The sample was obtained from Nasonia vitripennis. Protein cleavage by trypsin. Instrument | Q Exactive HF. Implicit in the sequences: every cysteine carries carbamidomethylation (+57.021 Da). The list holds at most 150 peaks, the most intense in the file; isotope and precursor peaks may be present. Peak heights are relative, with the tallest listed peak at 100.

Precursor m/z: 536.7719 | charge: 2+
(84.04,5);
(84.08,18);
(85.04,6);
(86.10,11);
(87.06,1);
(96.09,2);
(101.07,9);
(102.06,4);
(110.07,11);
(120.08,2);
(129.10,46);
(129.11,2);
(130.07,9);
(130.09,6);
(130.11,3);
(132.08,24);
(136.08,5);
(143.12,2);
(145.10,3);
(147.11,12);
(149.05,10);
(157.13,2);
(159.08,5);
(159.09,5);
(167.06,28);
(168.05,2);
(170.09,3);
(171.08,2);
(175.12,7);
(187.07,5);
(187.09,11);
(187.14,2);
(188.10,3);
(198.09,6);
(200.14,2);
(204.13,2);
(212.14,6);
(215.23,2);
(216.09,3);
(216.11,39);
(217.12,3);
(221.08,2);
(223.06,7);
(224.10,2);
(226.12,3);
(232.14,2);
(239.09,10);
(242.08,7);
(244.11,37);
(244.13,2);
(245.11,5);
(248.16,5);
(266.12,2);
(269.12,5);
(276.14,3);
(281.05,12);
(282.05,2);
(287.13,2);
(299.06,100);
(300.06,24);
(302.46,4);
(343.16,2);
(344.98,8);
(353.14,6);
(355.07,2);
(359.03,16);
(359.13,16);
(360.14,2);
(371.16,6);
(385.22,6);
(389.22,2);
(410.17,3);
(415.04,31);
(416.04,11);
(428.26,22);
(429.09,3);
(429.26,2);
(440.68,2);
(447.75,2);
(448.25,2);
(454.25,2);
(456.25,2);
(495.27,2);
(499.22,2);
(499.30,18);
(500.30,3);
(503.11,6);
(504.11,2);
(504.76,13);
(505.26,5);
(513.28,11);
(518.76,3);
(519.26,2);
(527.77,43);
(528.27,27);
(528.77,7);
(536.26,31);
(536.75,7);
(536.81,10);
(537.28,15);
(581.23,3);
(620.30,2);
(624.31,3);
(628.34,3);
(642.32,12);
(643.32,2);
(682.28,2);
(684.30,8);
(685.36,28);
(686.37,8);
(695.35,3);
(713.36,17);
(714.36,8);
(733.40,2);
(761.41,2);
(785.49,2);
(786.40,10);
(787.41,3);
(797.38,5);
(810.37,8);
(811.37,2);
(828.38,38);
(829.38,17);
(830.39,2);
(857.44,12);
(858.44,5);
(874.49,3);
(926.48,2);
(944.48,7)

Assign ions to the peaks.
y1 +R 175.12 | y2 +G 232.14 | y4 +PV 428.26 | y5 +A 499.30 | y6 +E 628.34 | y7 +G 685.36 | y9 +AT 857.44 | y10 +S 944.48 | b3 +QSA 287.13 | b2-H2O 198.09 | b3-H2O 269.12 | b4-NH3 371.16 | a1 101.07 | a2 188.10 | precursor-H2O²⁺ 527.77 | immonium E-H2O 84.04 | immonium E 102.06 | immonium R 129.11 | y4 isotope 429.26 | y5 isotope 500.30 | precursor-H2O²⁺ isotope 528.27 | precursor-H2O²⁺ 2nd isotope 528.77 | y7 isotope 686.37 | y9 isotope 858.44

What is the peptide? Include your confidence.
QSATGEAPVGR, probability 99%
Likely co-fragmented peptide: GWDAEGAHTK (2+, m/z 536.25): y1 147.11 | b2 244.11 | y2 248.16 | b3 359.13 | y3 385.22 | y4 456.25 | y5 513.28 | y6 642.32 | y7 713.36 | y8 828.38